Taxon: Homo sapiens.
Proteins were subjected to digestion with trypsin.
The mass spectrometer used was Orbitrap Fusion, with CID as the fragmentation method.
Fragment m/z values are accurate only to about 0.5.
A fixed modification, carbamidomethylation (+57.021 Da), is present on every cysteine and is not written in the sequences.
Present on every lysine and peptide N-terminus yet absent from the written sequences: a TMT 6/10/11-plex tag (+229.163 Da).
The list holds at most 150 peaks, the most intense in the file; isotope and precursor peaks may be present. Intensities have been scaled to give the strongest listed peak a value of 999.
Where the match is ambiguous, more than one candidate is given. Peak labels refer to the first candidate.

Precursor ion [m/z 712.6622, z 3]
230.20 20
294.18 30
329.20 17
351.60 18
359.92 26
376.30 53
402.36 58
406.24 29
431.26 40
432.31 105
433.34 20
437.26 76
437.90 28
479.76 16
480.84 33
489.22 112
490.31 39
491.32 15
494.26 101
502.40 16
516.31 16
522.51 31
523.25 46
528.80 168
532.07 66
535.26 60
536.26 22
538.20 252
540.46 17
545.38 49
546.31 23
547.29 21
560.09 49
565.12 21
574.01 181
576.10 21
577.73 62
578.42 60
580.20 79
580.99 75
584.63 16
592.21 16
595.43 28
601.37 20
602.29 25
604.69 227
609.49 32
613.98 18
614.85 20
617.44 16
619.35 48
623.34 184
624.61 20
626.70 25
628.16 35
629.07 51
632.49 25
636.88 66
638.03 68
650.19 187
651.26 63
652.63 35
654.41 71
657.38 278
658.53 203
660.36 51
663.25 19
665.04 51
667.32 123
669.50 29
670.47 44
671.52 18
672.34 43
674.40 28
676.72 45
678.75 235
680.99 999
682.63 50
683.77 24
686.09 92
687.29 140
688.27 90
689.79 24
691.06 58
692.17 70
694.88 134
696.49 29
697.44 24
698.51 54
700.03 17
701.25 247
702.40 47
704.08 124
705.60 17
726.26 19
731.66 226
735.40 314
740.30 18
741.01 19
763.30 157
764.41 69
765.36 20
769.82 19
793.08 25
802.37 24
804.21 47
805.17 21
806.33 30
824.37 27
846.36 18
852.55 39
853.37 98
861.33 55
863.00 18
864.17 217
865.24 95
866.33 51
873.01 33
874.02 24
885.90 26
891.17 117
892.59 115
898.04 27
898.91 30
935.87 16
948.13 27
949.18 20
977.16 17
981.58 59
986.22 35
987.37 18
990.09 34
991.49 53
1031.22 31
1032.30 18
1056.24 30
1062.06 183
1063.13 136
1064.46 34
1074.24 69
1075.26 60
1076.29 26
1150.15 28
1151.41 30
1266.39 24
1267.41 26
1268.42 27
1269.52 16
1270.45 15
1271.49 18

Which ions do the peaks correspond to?
489.22: b2; 490.31: b2 isotope; 528.80: y9-H2O^2+; 538.20: y9^2+; 650.19: y5; 651.26: y5 isotope; 678.75: b10-H2O^2+ or b10-NH3^2+; 687.29: b10^2+; 701.25: b4; 702.40: b4 isotope; 763.30: y6; 764.41: y6 isotope; 861.33: b5; 864.17: y7; 865.24: y7 isotope

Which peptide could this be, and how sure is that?
MQPDCSNPLTLDECAR
Estimated confidence: 99%
Other contenders: none

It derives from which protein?
Tuftelin-interacting protein 11 (TFIP11, Q9UBB9), residues 387 to 402.

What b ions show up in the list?
b2, b4, b5 and b10.

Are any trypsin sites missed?
No site was missed.

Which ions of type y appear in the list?
y5, y6, y7 and y9.